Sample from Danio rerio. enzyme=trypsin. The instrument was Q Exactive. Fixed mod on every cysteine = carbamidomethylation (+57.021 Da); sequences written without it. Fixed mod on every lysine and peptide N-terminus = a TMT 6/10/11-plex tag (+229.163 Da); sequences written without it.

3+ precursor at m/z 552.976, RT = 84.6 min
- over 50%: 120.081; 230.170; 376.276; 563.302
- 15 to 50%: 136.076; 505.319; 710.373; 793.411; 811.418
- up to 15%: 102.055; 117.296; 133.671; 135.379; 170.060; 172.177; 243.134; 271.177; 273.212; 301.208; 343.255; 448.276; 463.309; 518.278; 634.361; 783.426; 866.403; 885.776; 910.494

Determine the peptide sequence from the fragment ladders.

Neutral precursor mass: 1655.906 Da, from m/z 552.976 at charge 3+.

y series | from C-terminus | start H2O + H+ (19.018):
y1 376.276: +357.258 = K(+229.16)
y2 505.319: +129.043 = E
y3 634.361: +129.042 = E
From the end of the y ladder to the whole peptide (MH+): 1022.55 = an unresolved gap

b ions in order from the N-terminus, measured from a proton (1.007):
b1 301.208: +300.201 = A with the terminal +229.16
b2 448.276: +147.068 = F
b3 563.302: +115.026 = D
b4 710.373: +147.071 = F
b5 811.418: +101.045 = T
b6 910.494: +99.076 = V

Joining the ladders at b 910.494 and y 634.361: 113.07 = L/I

The peptide that matches is AFDFTVLEEK, with a calculated mass of 1655.918 Da. The steps do not tell L from I, so the letters chosen there are not shown by the ladders.

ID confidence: 0.99
Matched peaks:
  230.170 intact tag
  563.302 b3
  120.081 imm(F)
  376.276 y1
  793.411 b5-H2O
  811.418 b5
  505.319 y2
  710.373 b4
  634.361 y3
  448.276 b2
  102.055 imm(E)
  783.426 a5
  910.494 b6
  301.208 b1
  273.212 a1
  243.134 internal-LE